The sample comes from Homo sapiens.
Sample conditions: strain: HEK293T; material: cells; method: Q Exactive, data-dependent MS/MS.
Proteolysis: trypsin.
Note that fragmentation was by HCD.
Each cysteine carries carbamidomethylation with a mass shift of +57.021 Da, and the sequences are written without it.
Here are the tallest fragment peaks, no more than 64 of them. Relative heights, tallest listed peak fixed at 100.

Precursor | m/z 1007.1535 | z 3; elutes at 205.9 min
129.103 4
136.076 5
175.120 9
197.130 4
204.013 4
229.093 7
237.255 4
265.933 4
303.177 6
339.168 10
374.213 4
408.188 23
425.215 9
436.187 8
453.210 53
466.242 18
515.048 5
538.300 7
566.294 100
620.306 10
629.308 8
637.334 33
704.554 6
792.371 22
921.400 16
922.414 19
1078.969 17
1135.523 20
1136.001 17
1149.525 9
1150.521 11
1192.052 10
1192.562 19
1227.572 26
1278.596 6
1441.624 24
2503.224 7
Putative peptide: (-17.03)-QLNNLALLCQNQGKYEEVEYYYQR
How sure: 0.99
Could also be: none found
Calculated mass: 3018.4182 Da | Mass error: +6.8 ppm | Cleavages seen: 14 of 23 | From protein: Kinesin light chain 1 (KLC1, Q07866) | Protein positions: 341-364 | Protein's organism: Homo sapiens | Measured neutral mass: 3018.439 Da
Ion assignments: 136.08 [imm(Y)]; 175.12 [y1]; 197.13 [a2]; 229.09 [internal NN]; 303.18 [y2]; 339.17 [b3]; 425.22 [a4]; 436.19 [b4-17]; 453.21 [b4]; 466.24 [y3]; 538.30 [a5]; 566.29 [b5]; 620.31 [b6-17]; 629.31 [y4]; 637.33 [b6]; 792.37 [y5]; 921.40 [y6]; 1078.97 [y16^2+]; 1135.52 [y17^2+]; 1149.53 [y8]; 1150.52 [y8 isotope]; 1192.05 [y18^2+]; 1192.56 [y18^2+ isotope]; 1227.57 [y19^2+]; 1441.62 [y10]